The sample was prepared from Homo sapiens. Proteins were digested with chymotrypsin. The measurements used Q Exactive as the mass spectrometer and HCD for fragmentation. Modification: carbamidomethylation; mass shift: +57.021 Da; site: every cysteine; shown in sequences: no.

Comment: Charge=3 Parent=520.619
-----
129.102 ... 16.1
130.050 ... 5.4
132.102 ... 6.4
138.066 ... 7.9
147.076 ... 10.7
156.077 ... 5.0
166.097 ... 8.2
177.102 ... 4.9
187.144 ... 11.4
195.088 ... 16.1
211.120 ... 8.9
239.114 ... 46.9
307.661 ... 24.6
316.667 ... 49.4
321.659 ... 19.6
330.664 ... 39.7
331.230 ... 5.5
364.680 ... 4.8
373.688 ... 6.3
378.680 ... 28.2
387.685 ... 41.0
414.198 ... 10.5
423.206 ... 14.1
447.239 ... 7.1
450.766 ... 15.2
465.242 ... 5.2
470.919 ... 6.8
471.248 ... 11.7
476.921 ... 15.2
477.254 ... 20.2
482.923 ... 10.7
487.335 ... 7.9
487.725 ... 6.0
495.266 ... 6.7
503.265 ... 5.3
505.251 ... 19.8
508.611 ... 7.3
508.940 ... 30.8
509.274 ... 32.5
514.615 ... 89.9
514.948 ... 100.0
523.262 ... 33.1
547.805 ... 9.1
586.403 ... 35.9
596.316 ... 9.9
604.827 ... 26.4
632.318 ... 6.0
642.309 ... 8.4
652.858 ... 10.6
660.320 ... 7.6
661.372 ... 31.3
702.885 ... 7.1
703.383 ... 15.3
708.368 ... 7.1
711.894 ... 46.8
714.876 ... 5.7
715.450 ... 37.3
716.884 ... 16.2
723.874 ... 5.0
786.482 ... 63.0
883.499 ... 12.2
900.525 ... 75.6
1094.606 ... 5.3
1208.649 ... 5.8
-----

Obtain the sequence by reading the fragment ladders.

The precursor m/z of 520.619 at charge 3+ translates to a neutral mass of 1558.835 Da.

y ions, from the C-terminus, starting at water plus a proton (19.018):
y1 132.102: +113.084 = L/I
y3 331.230: +199.128 = perhaps A + K (order unknown)
y4 487.335: +156.105 = R
y5 586.403: +99.068 = V
y6 715.450: +129.047 = E
y7 786.482: +71.032 = A
y8 900.525: +114.043 = N
y10 1094.606: +194.081 = perhaps G + H (order unknown)
y11 1208.649: +114.043 = N
Spacing between the final y ion and MH+: 351.19 = unidentified residues

The b ions, taken from the N-terminus, build up from a proton (1.007):
b2 239.114: +238.107 = perhaps H + T (order unknown)
b? 523.262: +284.148 = perhaps Q + R (order unknown)
b? 660.320: +137.058 = H

Given the precursor mass, the b ion at 239.114 and the y ion at 1208.649 break bonds that are 113.09 apart: L/I
Given the precursor mass, the b ion at 523.262 and the y ion at 1094.606 break bonds that are 57.02 apart: G

So far the sequence reads (238.107 Da)LNGHNAEVR(199.128 Da)L, with masses in place of the unread parts. L = Leu or Ile.

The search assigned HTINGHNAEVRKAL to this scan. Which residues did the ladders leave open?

- HT: calculated 238.107, observed 238.107
- KA: calculated 199.132, observed 199.128
The peptide's calculated mass is 1558.833 Da.

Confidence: very strong
Identified fragments:
ion	m/z
y(1)+	132.102
y(3)+	331.230
y(4)+	487.335
y(5)+	586.403
y(6)+	715.450
y(7)+	786.482
y(8)+	900.525
y(8)++	450.766
y(10)+	1094.606
y(10)++	547.805
y(11)+	1208.649
y(11)++	604.827
y(12)++	661.372
y(13)++	711.894
b(2)+	239.114
b(5)+	523.262
b(6)+	660.320
b(6)++	330.664
b(7)++	387.685
b(8)++	423.206
b(9)++	487.725
b(13)++	714.876
y(8)-NH3+	883.499
y(11)-NH3++	596.316
y(12)-NH3++	652.858
y(13)-H2O++	702.885
y(13)-NH3++	703.383
b(5)-H2O+	505.251
b(6)-H2O+	642.309
b(6)-H2O++	321.659
b(7)-H2O++	378.680
b(8)-H2O++	414.198
a(2)+	211.120
a(5)+	495.266
prec-H2O+++	514.615
prec-NH3+++	514.948
internal GH	195.088